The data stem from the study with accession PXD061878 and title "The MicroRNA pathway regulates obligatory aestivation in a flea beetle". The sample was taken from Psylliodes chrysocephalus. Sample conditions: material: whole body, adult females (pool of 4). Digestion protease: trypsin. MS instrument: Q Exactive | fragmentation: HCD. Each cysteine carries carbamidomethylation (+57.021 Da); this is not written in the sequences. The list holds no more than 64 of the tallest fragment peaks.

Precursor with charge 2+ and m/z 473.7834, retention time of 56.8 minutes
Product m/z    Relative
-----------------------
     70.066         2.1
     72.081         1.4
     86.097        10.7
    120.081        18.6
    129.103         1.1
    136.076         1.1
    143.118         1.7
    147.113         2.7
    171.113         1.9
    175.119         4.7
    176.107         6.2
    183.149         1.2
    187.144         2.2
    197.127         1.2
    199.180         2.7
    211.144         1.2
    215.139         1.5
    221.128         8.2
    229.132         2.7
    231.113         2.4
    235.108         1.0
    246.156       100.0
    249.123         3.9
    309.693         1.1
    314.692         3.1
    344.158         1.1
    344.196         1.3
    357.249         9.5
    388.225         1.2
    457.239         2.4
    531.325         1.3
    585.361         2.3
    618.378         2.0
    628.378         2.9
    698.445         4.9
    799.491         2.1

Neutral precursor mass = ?
Result 945.552 Da; calc: (m/z − 1.00728) × 2.

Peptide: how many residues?
8 residues.

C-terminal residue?
Lysine [K].

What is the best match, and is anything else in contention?
1. FTLIDPLK (confidence 0.99)

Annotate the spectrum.
147.113 (y1), 357.249 (y3), 585.361 (y5), 698.445 (y6), 799.491 (y7), 249.123 (b2), 129.103 (y1-H2O), 231.113 (b2-H2O), 344.196 (b3-H2O), 221.128 (a2), 70.066 (immonium P), 86.097 (immonium L/I), 120.081 (immonium F)

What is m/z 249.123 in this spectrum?
m/z 249.123: b2, the first 2 residues (FT), charge 1+.

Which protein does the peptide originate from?
AAA+ ATPase domain-containing protein (PSYICH_LOCUS11890, A0A9P0GJ20), residues 267 to 274.